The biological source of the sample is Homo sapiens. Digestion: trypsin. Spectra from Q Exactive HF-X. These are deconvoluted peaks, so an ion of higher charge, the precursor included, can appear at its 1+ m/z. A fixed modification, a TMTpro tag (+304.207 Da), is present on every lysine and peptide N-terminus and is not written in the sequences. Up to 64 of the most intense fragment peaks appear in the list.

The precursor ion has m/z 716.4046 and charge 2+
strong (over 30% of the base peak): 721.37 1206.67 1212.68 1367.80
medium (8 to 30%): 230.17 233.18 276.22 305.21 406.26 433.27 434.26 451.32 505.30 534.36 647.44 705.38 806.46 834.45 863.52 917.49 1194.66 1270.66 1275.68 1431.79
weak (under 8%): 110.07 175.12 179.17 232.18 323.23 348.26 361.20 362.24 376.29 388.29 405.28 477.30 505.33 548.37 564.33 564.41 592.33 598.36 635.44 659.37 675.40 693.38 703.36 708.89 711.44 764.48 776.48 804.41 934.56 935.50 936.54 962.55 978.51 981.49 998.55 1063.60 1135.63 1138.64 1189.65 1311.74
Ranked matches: {"EASEIM[+15.9949]K": "99%"}
Mods: oxidation on M6
Chemical formula: C49[13C]14H108N10[15N]4O20S
Theoretical neutral mass: 1430.7936 Da
Protein: MAP kinase-activated protein kinase 2 (MAPKAPK2, P49137)
Neutral mass: 1430.795 Da
Stretches of unproven order: none
Peak assignments: b4 721.37 | y1 451.32 | b1 434.26 | b5 834.45 | a5 806.46 | y2-CH4SO 534.36 | tag ion 305.21 | p 1431.79 | b6-CH4SO 917.49 | b2 505.30 | a1 406.26 | y3-CH4SO 647.44 | y5-CH4SO 863.52 | b3 592.33 | y6-CH4SO 934.56 | b6 981.49 | a4 693.38 | b4-H2O 703.36 | y2 598.36 | y4-CH4SO 776.48 | a2 477.30 | y6 998.55 | y3 711.44 | a3 564.33